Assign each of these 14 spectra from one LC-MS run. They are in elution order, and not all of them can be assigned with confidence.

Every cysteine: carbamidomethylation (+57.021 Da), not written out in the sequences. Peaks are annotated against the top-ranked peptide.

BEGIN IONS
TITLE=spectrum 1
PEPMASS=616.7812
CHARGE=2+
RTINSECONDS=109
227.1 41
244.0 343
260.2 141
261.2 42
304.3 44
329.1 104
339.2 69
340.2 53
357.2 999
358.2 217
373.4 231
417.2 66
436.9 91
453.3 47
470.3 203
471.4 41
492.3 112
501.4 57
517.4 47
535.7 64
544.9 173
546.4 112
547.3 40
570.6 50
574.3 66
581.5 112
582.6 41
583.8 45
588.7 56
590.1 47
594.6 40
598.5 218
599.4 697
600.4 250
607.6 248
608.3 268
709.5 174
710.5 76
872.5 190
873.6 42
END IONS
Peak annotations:
mz,ion
417.2,y(3)
546.4,y(4)
709.5,y(5)
872.5,y(6)
436.9,y(6)²⁺
501.4,y(7)²⁺
544.9,y(8)²⁺
492.3,y(7)-H2O²⁺
547.3,y(4)+i
710.5,y(5)+i
873.6,y(6)+i
Proposed peptide: GSSEYYENKR
ID confidence: 0.99
Next best: none
Molecular formula: C52H77N15O20
Monoisotopic mass: 1231.5469 Da
Cleavages seen: 6 of 9
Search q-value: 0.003
Taxon: Trypanosoma brucei

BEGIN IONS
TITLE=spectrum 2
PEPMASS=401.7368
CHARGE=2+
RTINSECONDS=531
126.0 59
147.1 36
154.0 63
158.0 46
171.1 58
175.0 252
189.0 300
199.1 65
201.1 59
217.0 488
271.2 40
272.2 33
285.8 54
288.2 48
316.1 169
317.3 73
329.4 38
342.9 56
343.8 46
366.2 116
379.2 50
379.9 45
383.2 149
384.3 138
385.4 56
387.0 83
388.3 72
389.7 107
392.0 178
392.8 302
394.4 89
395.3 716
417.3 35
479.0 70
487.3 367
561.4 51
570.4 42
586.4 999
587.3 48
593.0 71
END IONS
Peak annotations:
mz,ion
147.1,y(1)
388.3,y(4)
487.3,y(5)
586.4,y(6)
217.0,b(2)
316.1,b(3)
199.1,b(2)-H2O
189.0,a(2)
288.2,a(3)
392.8,precursor-H2O²⁺
587.3,y(6)+i
Proposed peptide: SEVVAGIK
ID confidence: 0.80
Next best: none

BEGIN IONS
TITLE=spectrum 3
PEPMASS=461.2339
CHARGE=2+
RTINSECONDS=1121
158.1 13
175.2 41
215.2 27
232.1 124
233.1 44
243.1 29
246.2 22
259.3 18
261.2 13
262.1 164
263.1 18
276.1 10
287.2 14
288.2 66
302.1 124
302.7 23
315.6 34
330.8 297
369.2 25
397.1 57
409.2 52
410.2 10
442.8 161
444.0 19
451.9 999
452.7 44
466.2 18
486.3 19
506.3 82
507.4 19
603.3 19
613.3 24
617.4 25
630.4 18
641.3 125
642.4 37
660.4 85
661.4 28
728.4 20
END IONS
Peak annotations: -
Proposed peptide: no reliable match

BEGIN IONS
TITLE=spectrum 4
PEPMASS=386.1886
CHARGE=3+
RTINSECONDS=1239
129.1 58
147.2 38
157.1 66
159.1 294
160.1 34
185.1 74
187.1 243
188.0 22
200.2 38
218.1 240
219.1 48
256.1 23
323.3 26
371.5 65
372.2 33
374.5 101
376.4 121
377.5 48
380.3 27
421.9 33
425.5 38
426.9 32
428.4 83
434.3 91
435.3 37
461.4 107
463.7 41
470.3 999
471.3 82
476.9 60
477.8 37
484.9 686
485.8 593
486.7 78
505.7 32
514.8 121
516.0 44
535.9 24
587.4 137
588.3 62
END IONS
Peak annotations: -
Proposed peptide: no reliable match

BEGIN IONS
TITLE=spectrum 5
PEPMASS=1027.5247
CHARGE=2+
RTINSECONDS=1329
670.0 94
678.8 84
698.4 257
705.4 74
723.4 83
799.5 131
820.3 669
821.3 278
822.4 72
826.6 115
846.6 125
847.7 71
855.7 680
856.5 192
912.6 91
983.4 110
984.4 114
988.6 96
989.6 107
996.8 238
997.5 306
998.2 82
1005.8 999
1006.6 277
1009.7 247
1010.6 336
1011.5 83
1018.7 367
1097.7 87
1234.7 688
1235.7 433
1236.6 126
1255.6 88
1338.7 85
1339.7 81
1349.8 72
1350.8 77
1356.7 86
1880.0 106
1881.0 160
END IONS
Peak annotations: -
Proposed peptide: unidentified

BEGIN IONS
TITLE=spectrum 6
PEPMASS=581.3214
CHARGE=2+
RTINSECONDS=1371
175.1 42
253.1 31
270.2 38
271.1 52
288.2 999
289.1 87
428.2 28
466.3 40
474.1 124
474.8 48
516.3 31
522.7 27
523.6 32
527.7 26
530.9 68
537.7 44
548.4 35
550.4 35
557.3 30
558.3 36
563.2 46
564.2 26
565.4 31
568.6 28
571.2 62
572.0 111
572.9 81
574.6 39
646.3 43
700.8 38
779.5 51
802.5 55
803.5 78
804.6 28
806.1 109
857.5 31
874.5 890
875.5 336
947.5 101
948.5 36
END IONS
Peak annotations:
mz,ion
175.1,y(1)
288.2,y(2)
516.3,y(4)
646.3,b(5)
874.5,b(7)
270.2,y(2)-H2O
271.1,y(2)-NH3
857.5,b(7)-NH3
572.0,precursor-H2O²⁺
875.5,b(7)+i
Proposed peptide: RFVNELDLR
ID confidence: 0.50
Next best: none

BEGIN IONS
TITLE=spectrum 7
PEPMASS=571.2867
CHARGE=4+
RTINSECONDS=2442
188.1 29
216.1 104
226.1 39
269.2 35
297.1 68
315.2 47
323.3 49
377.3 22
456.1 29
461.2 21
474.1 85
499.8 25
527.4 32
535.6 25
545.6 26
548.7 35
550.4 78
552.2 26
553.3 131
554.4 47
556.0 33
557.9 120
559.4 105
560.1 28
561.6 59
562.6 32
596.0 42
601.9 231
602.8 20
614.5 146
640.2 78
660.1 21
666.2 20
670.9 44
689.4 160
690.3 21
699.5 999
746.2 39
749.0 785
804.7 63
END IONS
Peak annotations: -
Proposed peptide: unassigned

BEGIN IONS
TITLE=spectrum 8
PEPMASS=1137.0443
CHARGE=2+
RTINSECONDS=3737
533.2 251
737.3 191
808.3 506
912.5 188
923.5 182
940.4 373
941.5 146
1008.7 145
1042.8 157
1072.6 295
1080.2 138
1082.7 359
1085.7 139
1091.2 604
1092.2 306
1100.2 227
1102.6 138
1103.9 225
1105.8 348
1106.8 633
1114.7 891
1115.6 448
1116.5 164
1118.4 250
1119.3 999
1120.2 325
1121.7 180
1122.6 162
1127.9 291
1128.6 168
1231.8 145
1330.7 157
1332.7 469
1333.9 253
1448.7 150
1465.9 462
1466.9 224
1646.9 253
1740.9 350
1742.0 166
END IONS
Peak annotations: -
Proposed peptide: unidentified

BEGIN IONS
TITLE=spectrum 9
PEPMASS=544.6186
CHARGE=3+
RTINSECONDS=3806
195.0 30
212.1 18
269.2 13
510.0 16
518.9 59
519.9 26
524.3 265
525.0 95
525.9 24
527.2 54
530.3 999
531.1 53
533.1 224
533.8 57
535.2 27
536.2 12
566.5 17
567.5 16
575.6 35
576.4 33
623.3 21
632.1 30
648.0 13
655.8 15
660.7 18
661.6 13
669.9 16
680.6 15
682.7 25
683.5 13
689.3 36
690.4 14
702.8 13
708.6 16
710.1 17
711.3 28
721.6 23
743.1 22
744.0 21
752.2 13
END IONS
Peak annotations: -
Proposed peptide: no reliable match

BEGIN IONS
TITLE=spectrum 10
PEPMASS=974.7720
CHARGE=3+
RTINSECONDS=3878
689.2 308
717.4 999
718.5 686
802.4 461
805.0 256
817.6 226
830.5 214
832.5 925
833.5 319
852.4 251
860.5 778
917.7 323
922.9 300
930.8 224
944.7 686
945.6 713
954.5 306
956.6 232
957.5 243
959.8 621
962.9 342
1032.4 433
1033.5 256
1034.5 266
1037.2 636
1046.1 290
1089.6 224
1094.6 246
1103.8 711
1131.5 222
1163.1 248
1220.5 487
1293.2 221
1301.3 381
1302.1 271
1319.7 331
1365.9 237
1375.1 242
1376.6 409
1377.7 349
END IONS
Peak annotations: -
Proposed peptide: no peptide assigned

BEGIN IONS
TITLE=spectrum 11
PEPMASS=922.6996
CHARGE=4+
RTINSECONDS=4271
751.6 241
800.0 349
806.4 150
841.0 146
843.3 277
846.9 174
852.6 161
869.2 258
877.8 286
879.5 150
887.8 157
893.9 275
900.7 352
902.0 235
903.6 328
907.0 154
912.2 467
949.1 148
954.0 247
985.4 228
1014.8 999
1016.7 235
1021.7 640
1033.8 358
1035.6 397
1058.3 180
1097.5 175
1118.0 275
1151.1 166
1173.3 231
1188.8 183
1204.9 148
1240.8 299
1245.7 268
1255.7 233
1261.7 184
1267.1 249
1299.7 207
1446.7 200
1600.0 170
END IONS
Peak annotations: -
Proposed peptide: no confident match

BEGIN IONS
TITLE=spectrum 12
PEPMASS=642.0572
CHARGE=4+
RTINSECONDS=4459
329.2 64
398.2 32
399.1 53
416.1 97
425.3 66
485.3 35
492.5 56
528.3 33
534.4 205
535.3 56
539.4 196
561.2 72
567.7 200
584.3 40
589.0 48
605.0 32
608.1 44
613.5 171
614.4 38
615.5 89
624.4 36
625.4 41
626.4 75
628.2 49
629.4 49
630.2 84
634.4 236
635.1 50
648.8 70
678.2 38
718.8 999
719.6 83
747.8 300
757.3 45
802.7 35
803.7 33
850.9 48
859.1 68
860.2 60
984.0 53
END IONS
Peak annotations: -
Proposed peptide: no peptide assigned

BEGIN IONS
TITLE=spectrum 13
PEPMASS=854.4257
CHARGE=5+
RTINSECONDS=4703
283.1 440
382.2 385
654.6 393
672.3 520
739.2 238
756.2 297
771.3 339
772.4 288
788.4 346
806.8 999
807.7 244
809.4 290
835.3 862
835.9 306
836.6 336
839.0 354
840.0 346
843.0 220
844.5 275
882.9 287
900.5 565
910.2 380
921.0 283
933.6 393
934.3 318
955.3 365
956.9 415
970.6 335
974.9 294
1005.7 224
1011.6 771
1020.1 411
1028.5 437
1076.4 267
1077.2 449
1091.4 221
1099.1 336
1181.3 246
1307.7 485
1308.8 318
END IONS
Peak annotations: -
Proposed peptide: unknown

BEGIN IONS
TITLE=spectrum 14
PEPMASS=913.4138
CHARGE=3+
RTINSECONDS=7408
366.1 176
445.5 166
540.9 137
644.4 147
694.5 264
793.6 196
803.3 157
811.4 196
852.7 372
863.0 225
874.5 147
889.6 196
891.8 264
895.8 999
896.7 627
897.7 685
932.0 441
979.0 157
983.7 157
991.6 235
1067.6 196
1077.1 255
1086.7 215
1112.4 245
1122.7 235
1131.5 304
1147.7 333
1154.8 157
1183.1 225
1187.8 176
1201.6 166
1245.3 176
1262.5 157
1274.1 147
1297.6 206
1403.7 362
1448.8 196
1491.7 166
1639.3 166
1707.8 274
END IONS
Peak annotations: -
Proposed peptide: not identified

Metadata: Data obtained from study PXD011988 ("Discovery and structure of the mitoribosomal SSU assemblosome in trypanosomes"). Sample origin: Trypanosoma brucei brucei TREU927. Sample details: strain: TREU927; material: affinity-purified mitoribosomal small subunit assembly intermediate. Proteolysis: trypsin. Acquisition was done on LTQ Orbitrap Elite. Expect fragment mass errors of up to 0.5 m/z.